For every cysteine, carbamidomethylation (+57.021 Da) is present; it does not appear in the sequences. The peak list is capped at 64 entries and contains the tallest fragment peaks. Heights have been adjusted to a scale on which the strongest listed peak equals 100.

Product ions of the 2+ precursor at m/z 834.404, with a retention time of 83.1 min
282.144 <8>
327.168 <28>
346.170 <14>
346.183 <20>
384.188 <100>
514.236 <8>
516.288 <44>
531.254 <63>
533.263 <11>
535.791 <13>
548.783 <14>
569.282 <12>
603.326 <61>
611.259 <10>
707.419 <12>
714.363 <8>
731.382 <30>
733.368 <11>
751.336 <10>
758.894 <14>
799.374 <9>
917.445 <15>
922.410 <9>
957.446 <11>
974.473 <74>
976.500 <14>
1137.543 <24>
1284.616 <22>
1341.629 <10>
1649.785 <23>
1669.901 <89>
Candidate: (+27.99)-NAIGFYGWQSGLGNR (fairly confident, 90%)
Chemical formula: C75H106N22O22
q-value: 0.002
Observed mass: 1666.793 Da
Order not shown by the fragments: N1-I3, G11-L12, G13-R15
Peaks accounted for: 346.183 (y3 +GNR); 516.288 (y5 +GL); 603.326 (y6 +S); 731.382 (y7 +Q); 917.445 (y8 +W); 974.473 (y9 +G); 1137.543 (y10 +Y); 569.282 (y10(2+)); 1284.616 (y11 +F); 1341.629 (y12 +G); 327.168 (b3 +(+27.99)-NAI); 384.188 (b4 +G); 531.254 (b5 +F); 751.336 (b7 +YG); 714.363 (y7-17); 957.446 (y9-17); 514.236 (b5-17)

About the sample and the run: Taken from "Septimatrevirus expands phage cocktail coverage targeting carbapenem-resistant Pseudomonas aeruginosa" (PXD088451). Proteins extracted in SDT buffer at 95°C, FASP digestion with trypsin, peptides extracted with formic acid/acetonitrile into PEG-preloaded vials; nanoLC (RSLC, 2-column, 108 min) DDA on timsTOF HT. Enzyme used for proteolysis: trypsin. What were the spectra measured on? timsTOF HT.